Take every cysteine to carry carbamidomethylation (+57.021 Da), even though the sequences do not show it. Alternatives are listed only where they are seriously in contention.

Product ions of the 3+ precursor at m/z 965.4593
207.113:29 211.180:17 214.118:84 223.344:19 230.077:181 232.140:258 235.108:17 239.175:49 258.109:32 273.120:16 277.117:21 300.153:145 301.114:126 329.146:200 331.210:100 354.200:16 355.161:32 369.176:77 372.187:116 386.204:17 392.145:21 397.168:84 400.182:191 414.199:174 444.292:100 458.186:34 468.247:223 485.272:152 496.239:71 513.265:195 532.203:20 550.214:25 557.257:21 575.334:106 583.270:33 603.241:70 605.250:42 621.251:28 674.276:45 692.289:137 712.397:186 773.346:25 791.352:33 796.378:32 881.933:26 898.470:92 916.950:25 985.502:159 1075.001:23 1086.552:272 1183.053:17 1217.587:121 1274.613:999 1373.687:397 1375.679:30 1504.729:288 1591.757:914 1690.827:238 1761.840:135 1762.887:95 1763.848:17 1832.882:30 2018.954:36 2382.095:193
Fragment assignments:
207.113	int. SF-CO
214.118	int. NV
230.077	int. DN
232.140	y2+
235.108	int. SF
258.109	int. DAA
277.117	int. FE
300.153	b3+
301.114	int. ADN
329.146	int. DNV
331.210	y3+
386.204	a4+
392.145	int. FED
397.168	b4-NH3+
400.182	int. ADNV
414.199	b4+
444.292	y4+
485.272	a5+
496.239	b5-NH3+
513.265	b5+
575.334	y5+
583.270	b6-NH3+
712.397	y6+
796.378	y14++
898.470	y7+
916.950	y17++
985.502	y8+
1086.552	y9+
1183.053	y22-NH3++
1217.587	y10+
1274.613	y11+
1373.687	y12+
1504.729	y13+
1591.757	y14+
1690.827	y15+
1761.840	y16+
1832.882	y17+
2018.954	y19+
2382.095	y22+
Call: IADNVSFEDAAAVSMVGMTSWHMLVGR
Confidence in the match: 99%
Competing matches: none
Modified residues: none
Monoisotopic mass: 2893.3561 Da
Explained intensity: 84%
Species: Nitrososphaera viennensis
Measured neutral mass: 2893.356 Da

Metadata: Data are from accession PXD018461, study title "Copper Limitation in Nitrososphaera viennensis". This one is from Nitrososphaera viennensis EN76. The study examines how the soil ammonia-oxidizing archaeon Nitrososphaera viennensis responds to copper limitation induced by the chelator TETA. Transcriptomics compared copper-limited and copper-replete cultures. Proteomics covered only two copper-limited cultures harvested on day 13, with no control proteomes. Sample conditions: strain: EN76; material: cells; treatment: copper limitation (TETA chelator); time: 13 days; extract: TRIzol protein extract. Protein cleavage by trypsin. The experiment used Q Exactive Plus as its mass spectrometer. Fragment m/z values are singly charged equivalents where a charge could be assigned, and as recorded otherwise.